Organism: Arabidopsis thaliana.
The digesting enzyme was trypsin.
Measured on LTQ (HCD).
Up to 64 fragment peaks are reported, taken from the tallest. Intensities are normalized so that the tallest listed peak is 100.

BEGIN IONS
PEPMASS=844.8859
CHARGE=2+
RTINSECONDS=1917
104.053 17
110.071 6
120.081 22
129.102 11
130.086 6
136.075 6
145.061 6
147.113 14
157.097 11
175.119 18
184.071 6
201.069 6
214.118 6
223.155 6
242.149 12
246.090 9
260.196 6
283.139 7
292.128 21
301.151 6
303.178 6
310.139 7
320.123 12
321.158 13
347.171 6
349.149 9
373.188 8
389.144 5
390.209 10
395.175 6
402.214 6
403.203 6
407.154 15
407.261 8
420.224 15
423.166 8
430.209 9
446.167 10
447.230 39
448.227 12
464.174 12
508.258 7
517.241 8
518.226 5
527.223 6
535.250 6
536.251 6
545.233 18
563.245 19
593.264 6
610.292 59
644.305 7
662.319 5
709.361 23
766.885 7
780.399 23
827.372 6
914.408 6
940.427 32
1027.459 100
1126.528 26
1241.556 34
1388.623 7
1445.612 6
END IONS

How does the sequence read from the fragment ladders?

Precursor: m/z 844.8859; charge: 2+; neutral mass: 1687.757 Da.

y-ion series, C-terminus onward, starting at 19.018 (water plus a proton):
y1 175.119: +156.101 = R
y2 303.178: +128.059 = Q
y3 390.209: +87.031 = S
y4 447.230: +57.021 = G
y5 610.292: +163.062 = Y
y6 709.361: +99.069 = V
y7 780.399: +71.038 = A
y8 940.427: +160.028 = C(+57.02)
y9 1027.459: +87.032 = S
y10 1126.528: +99.069 = V
y11 1241.556: +115.028 = D
y12 1388.623: +147.067 = F
Last y ion to MH+: 300.14 = possibly H + Y, or N + W (order not shown)

With a proton (1.007) as the starting point, the b ladder from the N-terminus reads:
b? 157.097: +156.090 = possibly R, or G + V (order not shown)
b? 301.151: +144.054 = possibly G + S (order not shown)
b? 563.245: +262.094 = possibly D + F, or M + M (order not shown)
b? 662.319: +99.074 = V

Reading, N- to C-terminus: [156.090][144.054]FDVSC(cam)AVYGSQR (unresolved stretches are given as masses).

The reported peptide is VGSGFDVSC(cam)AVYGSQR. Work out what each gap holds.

VG weighs 156.090, for the gap of 156.090.
SG weighs 144.053, for the gap of 144.054.
Whole peptide: calculated 1687.762 Da, measured 1687.757.

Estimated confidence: firm
Assignments: 120.08: F immonium, 129.10: a2, 136.08: Y immonium, 145.06: int GS, 157.10: b2, 175.12: y1, 283.14: b4-H2O, 292.13: int SGF, 301.15: b4, 303.18: y2, 320.12: int GFD, 349.15: int GSGF, 390.21: y3, 407.15: int SGFD, 430.21: b5-H2O, 447.23: y4, 535.25: a6, 545.23: b6-H2O, 563.25: b6, 593.26: y5-NH3, 610.29: y5, 644.31: b7-H2O, 662.32: b7, 709.36: y6, 780.40: y7, 940.43: y8, 1027.46: y9, 1126.53: y10, 1241.56: y11, 1388.62: y12